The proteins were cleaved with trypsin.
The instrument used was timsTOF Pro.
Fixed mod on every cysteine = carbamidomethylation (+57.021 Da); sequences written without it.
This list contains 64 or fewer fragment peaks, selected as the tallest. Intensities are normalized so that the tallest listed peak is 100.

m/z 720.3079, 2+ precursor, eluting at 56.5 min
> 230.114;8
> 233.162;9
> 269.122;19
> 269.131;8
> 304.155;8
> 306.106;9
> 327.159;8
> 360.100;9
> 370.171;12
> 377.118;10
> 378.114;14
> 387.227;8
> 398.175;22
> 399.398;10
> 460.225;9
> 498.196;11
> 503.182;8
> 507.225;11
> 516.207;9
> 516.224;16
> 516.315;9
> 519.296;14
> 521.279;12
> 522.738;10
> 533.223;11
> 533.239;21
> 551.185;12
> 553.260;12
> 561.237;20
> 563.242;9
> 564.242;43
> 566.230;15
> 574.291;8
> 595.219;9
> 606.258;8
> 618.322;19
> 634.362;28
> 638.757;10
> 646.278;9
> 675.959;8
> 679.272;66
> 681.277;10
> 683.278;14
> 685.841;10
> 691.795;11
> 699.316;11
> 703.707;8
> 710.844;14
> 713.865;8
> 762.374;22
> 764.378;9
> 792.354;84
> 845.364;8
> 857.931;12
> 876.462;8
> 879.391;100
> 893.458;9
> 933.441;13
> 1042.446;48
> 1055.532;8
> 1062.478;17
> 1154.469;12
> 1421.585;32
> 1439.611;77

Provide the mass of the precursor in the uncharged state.
1438.601 Da. Working: subtract the proton mass 1.00728 from the m/z, then multiply by 2.

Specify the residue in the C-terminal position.
That is arginine (R).

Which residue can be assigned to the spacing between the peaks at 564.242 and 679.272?
The distance between the peaks is 115.030, which fits the residue mass of aspartate (D), 115.027.

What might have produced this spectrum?
GPNEYSLDEMER
Confidence in the match: 99%

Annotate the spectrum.
879.391 = y7, 792.354 = y6, 1439.611 = precursor, 679.272 = y5, 1042.446 = y8, 564.242 = y4, 398.175 = b4, 561.237 = b5, 269.122 = b3, 683.278 = y11-NH3²⁺, 370.171 = a4, 1154.469 = y9-NH3, 691.795 = y11²⁺

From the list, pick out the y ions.
y4, y5, y6, y7, y8 and y11.

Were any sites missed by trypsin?
It has none.